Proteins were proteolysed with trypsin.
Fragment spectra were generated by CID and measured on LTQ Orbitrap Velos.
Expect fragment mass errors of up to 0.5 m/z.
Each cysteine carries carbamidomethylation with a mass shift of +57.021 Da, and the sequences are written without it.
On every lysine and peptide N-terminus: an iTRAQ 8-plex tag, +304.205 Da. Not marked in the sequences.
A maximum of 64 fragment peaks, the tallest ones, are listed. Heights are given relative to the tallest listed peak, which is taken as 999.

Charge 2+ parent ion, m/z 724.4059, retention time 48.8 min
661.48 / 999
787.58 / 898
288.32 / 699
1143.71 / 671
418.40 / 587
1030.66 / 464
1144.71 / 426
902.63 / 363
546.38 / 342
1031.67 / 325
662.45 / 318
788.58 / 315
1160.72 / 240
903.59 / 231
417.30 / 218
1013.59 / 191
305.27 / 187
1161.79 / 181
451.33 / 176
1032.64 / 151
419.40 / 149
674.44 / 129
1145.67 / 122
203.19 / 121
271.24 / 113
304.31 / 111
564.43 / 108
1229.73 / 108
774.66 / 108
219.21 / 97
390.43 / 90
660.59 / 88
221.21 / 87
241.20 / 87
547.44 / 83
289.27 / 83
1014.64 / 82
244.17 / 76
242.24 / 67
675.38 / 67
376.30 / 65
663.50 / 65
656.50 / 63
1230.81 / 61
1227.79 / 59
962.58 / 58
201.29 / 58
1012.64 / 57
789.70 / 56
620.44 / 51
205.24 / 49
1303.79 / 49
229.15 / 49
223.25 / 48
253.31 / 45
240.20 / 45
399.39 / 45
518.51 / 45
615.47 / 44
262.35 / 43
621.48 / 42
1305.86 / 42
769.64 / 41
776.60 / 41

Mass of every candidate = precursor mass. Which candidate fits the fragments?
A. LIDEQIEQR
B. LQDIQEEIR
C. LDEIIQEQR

Answer: B

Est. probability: 99%
Fragment matches: 288.32 (y2 +IR), 417.30 (y3 +E), 546.38 (y4 +E), 674.44 (y5 +Q), 787.58 (y6 +I), 1030.66 (y8 +QD), 418.40 (b1 +L), 661.48 (b3 +QD), 774.66 (b4 +I), 1160.72 (b7 +QEE), 271.24 (y2-NH3), 399.39 (y3-H2O), 656.50 (y5-H2O), 769.64 (y6-H2O), 1012.64 (y8-H2O), 1143.71 (b7-NH3), 390.43 (a1), 518.51 (a2), 902.63 (y7 or b5), 1013.59 (y8-NH3 or b6-H2O), 419.40 (b1 iso1), 547.44 (y4 iso1), 662.45 (b3 iso1), 675.38 (y5 iso1), 788.58 (y6 iso1), 1144.71 (b7-NH3 iso1), 1161.79 (b7 iso1)